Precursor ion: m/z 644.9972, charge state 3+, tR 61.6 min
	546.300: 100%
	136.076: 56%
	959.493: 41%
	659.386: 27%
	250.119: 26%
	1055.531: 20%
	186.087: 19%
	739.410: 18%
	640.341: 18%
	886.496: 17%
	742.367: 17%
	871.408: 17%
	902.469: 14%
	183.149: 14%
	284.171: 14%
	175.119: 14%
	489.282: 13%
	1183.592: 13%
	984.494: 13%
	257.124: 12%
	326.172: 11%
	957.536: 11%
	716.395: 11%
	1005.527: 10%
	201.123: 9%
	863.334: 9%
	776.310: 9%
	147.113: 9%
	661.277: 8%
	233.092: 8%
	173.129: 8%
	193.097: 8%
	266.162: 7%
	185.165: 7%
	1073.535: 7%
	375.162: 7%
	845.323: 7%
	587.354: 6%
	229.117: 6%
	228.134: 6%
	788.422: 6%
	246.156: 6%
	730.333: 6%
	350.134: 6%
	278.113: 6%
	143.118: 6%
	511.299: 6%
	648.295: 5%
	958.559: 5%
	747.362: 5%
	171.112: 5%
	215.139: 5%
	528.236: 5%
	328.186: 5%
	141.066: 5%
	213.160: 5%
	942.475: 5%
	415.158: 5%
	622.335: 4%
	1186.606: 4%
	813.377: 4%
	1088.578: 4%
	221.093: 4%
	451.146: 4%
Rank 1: ANAYDLVLNGNEIGGGSIR [confident]
Mods: none
Calculated monoisotopic mass: 1931.9701 Da
Precursor error: -0.2 ppm
Share of listed intensity explained: 55%
Bonds covered: 12 of 18
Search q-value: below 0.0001
Peak assignments: 546.300 -> y6+; 136.076 -> imm Y; 959.493 -> y10+; 659.386 -> y7+; 1055.531 -> y11-H2O+; 186.087 -> b2+; 902.469 -> y9+; 175.119 -> y1+; 489.282 -> y5+; 257.124 -> b3+; 201.123 -> internal SI; 173.129 -> internal SI-CO; 185.165 -> internal LV-CO; 1073.535 -> y11+; 229.117 -> internal DL; 228.134 -> internal LN; 788.422 -> y8+; 730.333 -> b7-NH3+; 350.134 -> internal AYD; 143.118 -> internal IG-CO; 648.295 -> b6+; 747.362 -> b7+; 171.112 -> internal IG; 328.186 -> internal DLV; 213.160 -> internal LV; 942.475 -> y10-NH3+; 415.158 -> internal NGNE; 1186.606 -> y12+

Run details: The sample was sourced from Maribacter sp. MAR_2009_72. Digest: trypsin. The fragmentation method was HCD, and the measurements were made on Q Exactive HF.